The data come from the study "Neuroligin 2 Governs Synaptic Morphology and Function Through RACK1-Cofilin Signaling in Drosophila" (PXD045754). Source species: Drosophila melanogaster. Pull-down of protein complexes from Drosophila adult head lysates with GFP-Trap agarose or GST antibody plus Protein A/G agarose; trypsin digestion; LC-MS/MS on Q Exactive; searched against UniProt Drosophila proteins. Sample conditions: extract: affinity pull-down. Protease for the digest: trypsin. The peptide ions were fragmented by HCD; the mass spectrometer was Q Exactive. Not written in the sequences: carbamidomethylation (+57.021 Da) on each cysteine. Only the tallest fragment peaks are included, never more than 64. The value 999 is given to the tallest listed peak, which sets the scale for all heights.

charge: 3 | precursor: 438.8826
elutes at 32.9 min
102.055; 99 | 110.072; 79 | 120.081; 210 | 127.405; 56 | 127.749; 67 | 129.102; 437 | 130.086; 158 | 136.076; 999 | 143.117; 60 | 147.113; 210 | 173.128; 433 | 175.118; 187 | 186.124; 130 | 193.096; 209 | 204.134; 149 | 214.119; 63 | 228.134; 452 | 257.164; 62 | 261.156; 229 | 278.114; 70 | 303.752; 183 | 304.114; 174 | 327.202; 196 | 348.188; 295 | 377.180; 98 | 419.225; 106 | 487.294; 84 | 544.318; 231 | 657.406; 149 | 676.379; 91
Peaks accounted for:
136.076,imm(Y)
228.134,b2
129.102,y1-H2O
348.188,y4
261.156,y3
147.113,y1
327.202,b3
130.086,y1-NH3
204.134,y2
186.124,y2-H2O
419.225,y5
102.055,imm(E)
377.180,internal-NVY
278.114,internal-YN
214.119,internal-NV
Candidate sequences:
  INVYYNEASGGK - almost certain
Formula: C58H87N15O20
Monoisotopic mass: 1313.6252 Da
Error: +0.6 ppm
Bond coverage: 7 of 11
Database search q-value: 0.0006
Precursor neutral mass: 1313.626 Da